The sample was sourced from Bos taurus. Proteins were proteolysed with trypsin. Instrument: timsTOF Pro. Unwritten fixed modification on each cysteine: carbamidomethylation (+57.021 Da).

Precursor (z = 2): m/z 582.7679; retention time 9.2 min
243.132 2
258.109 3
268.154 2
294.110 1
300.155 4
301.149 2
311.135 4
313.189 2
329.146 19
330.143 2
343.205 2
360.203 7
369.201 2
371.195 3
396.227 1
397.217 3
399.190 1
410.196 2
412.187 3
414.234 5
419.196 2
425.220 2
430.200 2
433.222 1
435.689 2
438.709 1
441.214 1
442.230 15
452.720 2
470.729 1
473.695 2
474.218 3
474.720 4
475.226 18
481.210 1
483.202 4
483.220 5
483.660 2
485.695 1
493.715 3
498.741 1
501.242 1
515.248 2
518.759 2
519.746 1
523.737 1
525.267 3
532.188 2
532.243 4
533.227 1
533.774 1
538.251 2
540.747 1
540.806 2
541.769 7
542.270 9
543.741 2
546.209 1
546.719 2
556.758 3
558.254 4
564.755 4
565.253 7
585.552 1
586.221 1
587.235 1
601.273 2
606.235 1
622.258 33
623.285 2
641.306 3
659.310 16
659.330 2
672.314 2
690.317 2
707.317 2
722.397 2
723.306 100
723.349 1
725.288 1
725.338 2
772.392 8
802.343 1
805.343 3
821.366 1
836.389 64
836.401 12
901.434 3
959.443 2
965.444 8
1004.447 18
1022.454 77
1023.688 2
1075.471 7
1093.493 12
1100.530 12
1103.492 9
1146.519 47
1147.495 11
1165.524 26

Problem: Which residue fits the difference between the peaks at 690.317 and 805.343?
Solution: Observed 115.026, residue mass 115.027, matched to aspartate (D).

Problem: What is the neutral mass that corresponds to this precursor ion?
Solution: By the relation M = (m/z − 1.00728) × 2, M is 1163.521 Da.

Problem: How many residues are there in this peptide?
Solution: 11 residues long.

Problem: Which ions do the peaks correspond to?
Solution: 360.203 is y3 +GQR, 475.226 is y4 +D, 622.258 is y5 +M[Oxidation], 723.306 is y6 +T, 836.389 is y7 +L, 965.444 is y8 +E, 483.220 is y8(2+), 1022.454 is y9 +G, 1093.493 is y10 +A, 329.146 is b4, 442.230 is b5 +L, 690.317 is b7 +TM[Oxidation], 805.343 is b8 +D, 659.310 is y6-64, 772.392 is y7-64, 901.434 is y8-64, 474.218 is y8-18(2+), 1004.447 is y9-18, 1075.471 is y10-18, 538.251 is y10-18(2+), 311.135 is b4-18, 525.267 is b6-18, 672.314 is b7-18, 301.149 is a4, 414.234 is a5, 243.132 is internal EL, 258.109 is internal AGE, 300.155 is internal GEL, 371.195 is internal AGEL

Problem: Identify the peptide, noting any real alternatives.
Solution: {"AAGELTM[Oxidation]DGQR": "confident"}

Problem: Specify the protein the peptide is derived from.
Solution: Fc gamma binding protein (FCGBP, A0AAA9SGY6), residues 366 to 376.

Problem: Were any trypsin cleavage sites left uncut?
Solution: It has none.